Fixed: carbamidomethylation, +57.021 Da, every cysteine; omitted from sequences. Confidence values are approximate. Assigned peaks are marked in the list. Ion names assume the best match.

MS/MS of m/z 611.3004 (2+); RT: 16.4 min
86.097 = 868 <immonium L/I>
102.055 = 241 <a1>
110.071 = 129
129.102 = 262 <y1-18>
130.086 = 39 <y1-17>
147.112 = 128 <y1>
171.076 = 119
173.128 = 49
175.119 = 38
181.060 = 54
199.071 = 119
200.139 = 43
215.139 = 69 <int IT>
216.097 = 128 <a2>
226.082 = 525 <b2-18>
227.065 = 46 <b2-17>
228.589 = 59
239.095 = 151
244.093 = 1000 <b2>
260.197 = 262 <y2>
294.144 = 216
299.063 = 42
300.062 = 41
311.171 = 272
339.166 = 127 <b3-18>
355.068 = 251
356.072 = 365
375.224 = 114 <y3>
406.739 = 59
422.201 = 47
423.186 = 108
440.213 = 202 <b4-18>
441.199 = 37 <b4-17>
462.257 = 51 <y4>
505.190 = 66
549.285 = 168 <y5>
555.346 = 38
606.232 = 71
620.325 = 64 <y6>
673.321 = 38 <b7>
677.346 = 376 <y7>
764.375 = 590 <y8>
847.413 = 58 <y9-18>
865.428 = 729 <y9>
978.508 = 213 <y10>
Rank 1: ENITSGASSDIK
Probability correct: 99%
Modified residues: none; Chemical formula: C49H84N14O22; Calculated monoisotopic mass: 1220.5885 Da; Matched intensity: 73%; Bond coverage: 10 of 11; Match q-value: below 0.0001; Protein: ATP-dependent zinc metalloprotease FtsH (ftsH, B8H444); Location: 482-493; Protein's organism: Caulobacter vibrioides; Residues the ladder does not order: E1-N2

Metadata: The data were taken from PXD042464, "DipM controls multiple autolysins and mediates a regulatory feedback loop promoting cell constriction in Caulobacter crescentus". This one is from Caulobacter vibrioides. The sample: strain: NA1000 derivative; material: cells; extract: anti-FLAG co-immunoprecipitation after formaldehyde crosslinking. For digestion, trypsin was used. Data were collected with HCD fragmentation on Q Exactive Plus.